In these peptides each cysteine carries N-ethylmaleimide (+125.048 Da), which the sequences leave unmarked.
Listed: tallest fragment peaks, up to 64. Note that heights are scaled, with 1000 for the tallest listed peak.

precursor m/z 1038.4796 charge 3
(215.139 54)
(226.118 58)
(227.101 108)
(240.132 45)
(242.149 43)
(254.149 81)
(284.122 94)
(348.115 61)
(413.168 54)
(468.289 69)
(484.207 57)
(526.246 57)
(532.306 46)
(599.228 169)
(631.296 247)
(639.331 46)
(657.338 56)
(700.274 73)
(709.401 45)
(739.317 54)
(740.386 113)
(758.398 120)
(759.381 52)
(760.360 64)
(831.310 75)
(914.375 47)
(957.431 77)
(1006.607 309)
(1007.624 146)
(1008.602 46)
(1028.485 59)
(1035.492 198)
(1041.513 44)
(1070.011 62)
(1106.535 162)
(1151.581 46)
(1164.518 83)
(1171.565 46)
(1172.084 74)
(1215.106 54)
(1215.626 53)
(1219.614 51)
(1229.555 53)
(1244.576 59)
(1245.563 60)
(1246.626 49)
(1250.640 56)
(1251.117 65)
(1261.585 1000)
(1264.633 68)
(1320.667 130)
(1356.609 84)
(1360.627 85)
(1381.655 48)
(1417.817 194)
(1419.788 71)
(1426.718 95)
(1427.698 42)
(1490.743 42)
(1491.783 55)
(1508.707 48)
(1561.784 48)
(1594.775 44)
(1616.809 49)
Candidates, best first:
1) LTIDDVTPADEADYSFVPEGFACNLSAK [probable]
PTMs: only the fixed ones; Formula: C138H205N31O49S; Calculated monoisotopic mass: 3112.4223 Da; Error: -1.7 ppm; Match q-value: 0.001; Protein: Myosin-binding protein C, cardiac-type (Mybpc3, P56741); Protein positions: 601-628; Neutral mass: 3112.417 Da; Order not shown by the fragments: L1-T2, I3-V6, P8-D10, E11-D13, S15-V17, G20-A22, N24-K28
Matched peaks:
532.306,y5
760.360,y6
1035.492,y9
1164.518,y10
1261.585,y11
631.296,y11++
1594.775,y14
215.139,b2
657.338,b6
758.398,b7
1041.513,b10
1356.609,b13
1244.576,y11-NH3
639.331,b6-H2O
740.386,b7-H2O
284.122,internal PAD
413.168,internal PADE
599.228,internal PADEAD

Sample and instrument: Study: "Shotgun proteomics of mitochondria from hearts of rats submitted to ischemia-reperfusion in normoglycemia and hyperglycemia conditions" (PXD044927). Sample from Rattus norvegicus. Recorded for this sample: material: cardiac mitochondria; treatment: ex vivo ischemia-reperfusion; medium: hyperglycemic Krebs-Henseleit buffer. Cleaved with trypsin. Spectra were acquired on Q Exactive HF.